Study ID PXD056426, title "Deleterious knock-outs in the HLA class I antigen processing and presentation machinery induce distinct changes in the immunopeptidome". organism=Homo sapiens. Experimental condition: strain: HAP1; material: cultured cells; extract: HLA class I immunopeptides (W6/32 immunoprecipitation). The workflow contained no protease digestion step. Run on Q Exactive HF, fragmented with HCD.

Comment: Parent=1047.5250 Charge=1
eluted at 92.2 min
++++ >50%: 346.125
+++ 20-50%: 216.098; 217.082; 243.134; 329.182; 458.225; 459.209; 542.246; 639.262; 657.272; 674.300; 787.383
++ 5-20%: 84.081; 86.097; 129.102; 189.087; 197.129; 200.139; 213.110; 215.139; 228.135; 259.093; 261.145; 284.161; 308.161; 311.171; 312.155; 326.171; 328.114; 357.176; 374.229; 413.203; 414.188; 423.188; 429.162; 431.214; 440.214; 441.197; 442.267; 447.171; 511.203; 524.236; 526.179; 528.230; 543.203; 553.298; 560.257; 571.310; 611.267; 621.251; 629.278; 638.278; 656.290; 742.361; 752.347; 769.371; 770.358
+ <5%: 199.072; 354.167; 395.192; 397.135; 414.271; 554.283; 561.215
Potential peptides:
  SEEITNIEL - secure, 99%
Mods: none
Chemical formula: C44H74N10O19
Precursor error: +4.3 ppm
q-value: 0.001
Source protein: GPI-anchor transamidase (PIGK, Q92643)
Location: 175-183
Order not fixed by the main ion series: S1-E2, E8-L9
Fragment annotation:
* 346.13 = b3
* 216.10 = internal TN
* 329.18 = internal ITN
* 217.08 = b2
* 459.21 = b4
* 243.13 = y2-H2O
* 787.38 = b7
* 674.30 = b6
* 657.27 = b6-NH3
* 458.23 = internal EITN
* 542.25 = b5-H2O
* 656.29 = b6-H2O
* 86.10 = Imm-L/I
* 441.20 = b4-H2O
* 560.26 = b5
* 228.14 = internal NI
* 200.14 = internal NI-CO
* 431.21 = a4
* 215.14 = internal IT
* 571.31 = y5-H2O
* 770.36 = b7-NH3
* 357.18 = internal NIE
* 189.09 = a2
* 311.17 = internal ITN-H2O
* 259.09 = internal EE
* 261.15 = y2
* 769.37 = b7-H2O
* 442.27 = internal ITNI
* 197.13 = internal IT-H2O
* 374.23 = y3